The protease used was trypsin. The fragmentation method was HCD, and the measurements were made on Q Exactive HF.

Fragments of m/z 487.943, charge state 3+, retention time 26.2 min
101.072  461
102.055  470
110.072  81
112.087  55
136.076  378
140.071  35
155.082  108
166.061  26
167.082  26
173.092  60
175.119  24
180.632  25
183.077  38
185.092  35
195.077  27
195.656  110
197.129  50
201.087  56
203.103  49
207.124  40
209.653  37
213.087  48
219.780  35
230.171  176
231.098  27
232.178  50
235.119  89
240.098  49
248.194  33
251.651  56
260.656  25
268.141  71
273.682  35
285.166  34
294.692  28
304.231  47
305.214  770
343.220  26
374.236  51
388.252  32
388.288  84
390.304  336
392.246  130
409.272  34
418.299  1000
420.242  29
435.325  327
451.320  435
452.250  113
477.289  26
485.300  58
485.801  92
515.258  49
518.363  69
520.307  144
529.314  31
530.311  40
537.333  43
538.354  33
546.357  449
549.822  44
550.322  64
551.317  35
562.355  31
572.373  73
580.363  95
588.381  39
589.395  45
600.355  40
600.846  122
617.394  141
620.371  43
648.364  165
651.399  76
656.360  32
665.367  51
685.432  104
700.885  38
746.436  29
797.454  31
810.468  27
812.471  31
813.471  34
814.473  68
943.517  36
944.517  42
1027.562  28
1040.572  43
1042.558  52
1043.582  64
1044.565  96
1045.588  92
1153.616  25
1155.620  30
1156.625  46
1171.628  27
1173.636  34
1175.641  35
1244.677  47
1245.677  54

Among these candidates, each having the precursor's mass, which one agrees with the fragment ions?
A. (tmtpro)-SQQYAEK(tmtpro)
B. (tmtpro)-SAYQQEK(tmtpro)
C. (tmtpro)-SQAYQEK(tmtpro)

A
Matching b and y ions: 6 for A, 3 for B and 4 for C.

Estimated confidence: 99%
Fragment ions:
y1 +K(tmtpro)	451.320
y2 +E	580.363
y3 +A	651.399
b1 +(tmtpro)-S	392.246
b2 +Q	520.307
b3 +Q	648.364
y2-H2O	562.355
a3	620.371
Q immonium	101.072
E immonium	102.055
Y immonium	136.076
intact tag	305.214